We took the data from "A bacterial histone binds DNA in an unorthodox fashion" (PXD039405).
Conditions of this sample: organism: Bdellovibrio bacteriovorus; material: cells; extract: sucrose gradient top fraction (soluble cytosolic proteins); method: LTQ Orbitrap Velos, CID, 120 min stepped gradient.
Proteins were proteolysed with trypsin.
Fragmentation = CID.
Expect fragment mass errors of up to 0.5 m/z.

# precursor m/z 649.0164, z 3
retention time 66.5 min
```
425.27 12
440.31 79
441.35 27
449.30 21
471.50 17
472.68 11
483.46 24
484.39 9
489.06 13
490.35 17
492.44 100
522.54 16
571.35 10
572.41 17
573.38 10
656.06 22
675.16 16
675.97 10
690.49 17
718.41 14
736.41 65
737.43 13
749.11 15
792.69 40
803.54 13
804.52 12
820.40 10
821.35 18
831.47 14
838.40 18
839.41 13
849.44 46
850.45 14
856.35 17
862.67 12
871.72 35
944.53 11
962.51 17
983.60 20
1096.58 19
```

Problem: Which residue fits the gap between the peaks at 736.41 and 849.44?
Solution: Observed difference: 113.03. Matching residue: leucine or isoleucine (L/I). Residue mass: 113.08.

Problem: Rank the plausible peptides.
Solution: RVSQTPTNVLITGESGTGK (very strong)

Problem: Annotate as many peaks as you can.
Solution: y5 (449.30), y8 (736.41), y9 (849.44), y9²⁺ (425.27), y10 (962.51), b5 (572.41), b9 (983.60), b9²⁺ (492.44), b10 (1096.58), b12²⁺ (656.06), b14²⁺ (749.11), b15²⁺ (792.69), b17²⁺ (871.72), y8-H2O (718.41), y9-H2O (831.47), y10-H2O (944.53), b9-H2O²⁺ (483.46), b17-H2O²⁺ (862.67), y8 iso1 (737.43), y9 iso1 (850.45)